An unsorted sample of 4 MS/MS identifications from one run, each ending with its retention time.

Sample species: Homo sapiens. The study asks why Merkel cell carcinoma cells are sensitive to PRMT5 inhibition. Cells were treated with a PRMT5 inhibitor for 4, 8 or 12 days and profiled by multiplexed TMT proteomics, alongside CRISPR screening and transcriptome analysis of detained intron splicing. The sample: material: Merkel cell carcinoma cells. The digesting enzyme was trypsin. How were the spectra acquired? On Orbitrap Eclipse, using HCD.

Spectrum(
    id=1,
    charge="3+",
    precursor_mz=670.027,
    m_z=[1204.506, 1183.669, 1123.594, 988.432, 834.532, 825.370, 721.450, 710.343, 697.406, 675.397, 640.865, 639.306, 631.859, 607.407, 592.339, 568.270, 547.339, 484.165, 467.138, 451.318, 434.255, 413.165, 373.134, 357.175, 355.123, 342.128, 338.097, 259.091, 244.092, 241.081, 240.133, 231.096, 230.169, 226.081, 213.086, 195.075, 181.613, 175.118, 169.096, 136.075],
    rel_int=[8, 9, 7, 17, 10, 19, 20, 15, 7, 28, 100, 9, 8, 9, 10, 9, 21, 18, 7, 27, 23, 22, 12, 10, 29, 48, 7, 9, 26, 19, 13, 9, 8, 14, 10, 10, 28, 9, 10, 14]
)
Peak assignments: PD internal at 213.086, EN-H2O internal at 226.081, a2 at 231.096, b2-H2O at 241.081, EN internal at 244.092, b2 at 259.091, b3-H2O at 355.123, NEI internal at 357.175, b3 at 373.134, y1 at 451.318, b4-H2O at 484.165, y8^2 at 592.339, y3 at 607.407, y9-H2O^2 at 631.859, y9^2 at 640.865, y10^2 at 697.406, y4 at 721.450, y5 at 834.532, y8 at 1183.669
ID: EENEILPPDHLNGVK[+304.2071]
Estimated confidence: 0.99
Recorded at 20.3 min

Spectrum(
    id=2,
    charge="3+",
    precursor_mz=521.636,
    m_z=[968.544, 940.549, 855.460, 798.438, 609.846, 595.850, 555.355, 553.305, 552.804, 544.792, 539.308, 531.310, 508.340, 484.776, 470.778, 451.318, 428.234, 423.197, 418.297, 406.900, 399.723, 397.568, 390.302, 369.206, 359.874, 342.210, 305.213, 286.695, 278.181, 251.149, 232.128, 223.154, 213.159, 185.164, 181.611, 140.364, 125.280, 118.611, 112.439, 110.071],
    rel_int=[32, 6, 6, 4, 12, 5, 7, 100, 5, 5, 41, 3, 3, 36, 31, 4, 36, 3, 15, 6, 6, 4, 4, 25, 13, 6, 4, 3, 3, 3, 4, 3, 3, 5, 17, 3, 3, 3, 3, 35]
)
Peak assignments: imm H at 110.071, LV-CO internal at 185.164, LV internal at 213.159, IH-CO internal at 223.154, y2 at 232.128, IH internal at 251.149, b2^2 at 278.181, cleaved tag at 305.213, b3^2 at 342.210, a1 at 390.302, b4^2 at 399.723, b1 at 418.297, DGIH internal at 423.197, b5^2 at 428.234, b6^2 at 484.776, b7-NH3^2 at 544.792, b7^2 at 553.305, b2 at 555.355, b8^2 at 609.846, b4 at 798.438, b5 at 855.460, a6 at 940.549, b6 at 968.544
ID: [+304.2071]-IHQDGIHILVN
Estimated confidence: 0.99
Recorded at 24.7 min

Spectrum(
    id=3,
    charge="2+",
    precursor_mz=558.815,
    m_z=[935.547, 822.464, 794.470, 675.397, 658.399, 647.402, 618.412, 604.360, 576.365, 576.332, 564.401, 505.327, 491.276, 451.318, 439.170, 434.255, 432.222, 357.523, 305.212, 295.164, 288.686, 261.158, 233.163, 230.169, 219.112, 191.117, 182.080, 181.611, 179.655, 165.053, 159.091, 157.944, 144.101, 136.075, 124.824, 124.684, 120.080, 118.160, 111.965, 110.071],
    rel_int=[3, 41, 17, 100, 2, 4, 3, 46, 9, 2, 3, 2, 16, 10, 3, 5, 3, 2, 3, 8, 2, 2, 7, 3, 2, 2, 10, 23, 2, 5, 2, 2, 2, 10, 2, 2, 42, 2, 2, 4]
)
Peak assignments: imm F at 120.080, imm Y at 136.075, y1 at 182.080, AF-CO internal at 191.117, AF internal at 219.112, FL-CO internal at 233.163, FL internal at 261.158, y2 at 295.164, cleaved tag at 305.212, b1 at 434.255, b2 at 491.276, a3 at 576.365, b3 at 604.360, a4 at 647.402, b4 at 675.397, a5 at 794.470, b5 at 822.464, b6 at 935.547
ID: [+304.2071]-EGIAFLY
Estimated confidence: 0.99
Recorded at 59.8 min

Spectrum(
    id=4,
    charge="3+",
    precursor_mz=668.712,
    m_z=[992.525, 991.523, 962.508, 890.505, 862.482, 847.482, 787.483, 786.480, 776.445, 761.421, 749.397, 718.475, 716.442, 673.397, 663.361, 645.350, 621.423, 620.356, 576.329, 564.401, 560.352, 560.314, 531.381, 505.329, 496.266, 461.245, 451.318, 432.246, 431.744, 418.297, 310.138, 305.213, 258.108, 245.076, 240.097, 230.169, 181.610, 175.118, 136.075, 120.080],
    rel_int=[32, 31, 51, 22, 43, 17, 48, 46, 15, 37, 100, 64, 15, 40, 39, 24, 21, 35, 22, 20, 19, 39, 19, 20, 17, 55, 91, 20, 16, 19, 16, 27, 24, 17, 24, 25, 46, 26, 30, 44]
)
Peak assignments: y1 at 175.118, cleaved tag at 305.213, y5 at 461.245, b2 at 505.329, y6 at 560.314, b3 at 620.356, y7 at 673.397, b4 at 749.397, y8 at 786.480, b5 at 862.482, b6 at 991.523, b6 13C at 992.525
ID: [+304.2071]-SLDEIEQVILVGGATR
Estimated confidence: 0.99
Recorded at 77.0 min